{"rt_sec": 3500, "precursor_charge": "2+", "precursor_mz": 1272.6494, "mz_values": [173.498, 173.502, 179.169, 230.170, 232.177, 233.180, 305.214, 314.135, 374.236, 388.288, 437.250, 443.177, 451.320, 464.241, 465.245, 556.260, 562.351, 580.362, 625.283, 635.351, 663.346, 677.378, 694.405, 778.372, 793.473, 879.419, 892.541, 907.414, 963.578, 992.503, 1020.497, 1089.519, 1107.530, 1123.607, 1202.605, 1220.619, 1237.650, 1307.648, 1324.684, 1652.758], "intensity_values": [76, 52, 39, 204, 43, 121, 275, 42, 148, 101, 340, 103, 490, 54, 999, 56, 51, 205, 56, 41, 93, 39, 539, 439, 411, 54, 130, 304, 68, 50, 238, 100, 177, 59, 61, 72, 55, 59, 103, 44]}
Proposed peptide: [+304.2071]-C[+57.0215]PTDELSLSNC[+57.0215]AVVNEK[+304.2071] (confidence 99%)
Modifications: a TMTpro tag on the N-terminus, carbamidomethylation on C1, carbamidomethylation on C11 and a TMTpro tag on K17
Formula: C94[13C]14H180N24[15N]4O37S2
Monoisotopic mass: 2543.2857 Da
Error: -0.6 ppm
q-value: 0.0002
From protein: Vesicle-fusing ATPase (Nsf, Q9QUL6)
Taxon: Rattus norvegicus
Precursor neutral mass: 2543.284 Da
Order not fixed by the main ion series: P2-T3
Peak annotations:
y1 +K[+304.2071] 451.320
y2 +E 580.362
y3 +N 694.405
y4 +V 793.473
y5 +V 892.541
y6 +A 963.578
y7 +C[+57.0215] 1123.607
y8 +N 1237.650
y9 +S 1324.684
b1 +[+304.2071]-C[+57.0215] 465.245
b3 +PT 663.346
b4 +D 778.372
b5 +E 907.414
b6 +L 1020.497
b7 +S 1107.530
b8 +L 1220.619
b9 +S 1307.648
b12 +NC[+57.0215]A 1652.758
y2-H2O 562.351
y3-NH3 677.378
b7-H2O 1089.519
b8-H2O 1202.605
a1 437.250
a3 635.351
a5 879.419
a6 992.503
int PTD 314.135
int PTDE 443.177
int PTDEL 556.260
intact tag 305.214

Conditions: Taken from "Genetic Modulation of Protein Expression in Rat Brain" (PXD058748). Derived from Rattus norvegicus. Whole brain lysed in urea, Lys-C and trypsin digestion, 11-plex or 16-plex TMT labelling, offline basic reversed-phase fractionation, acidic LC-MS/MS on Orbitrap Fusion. Digestion of the proteins employed trypsin. Fragment spectra were generated by HCD and measured on Orbitrap Fusion.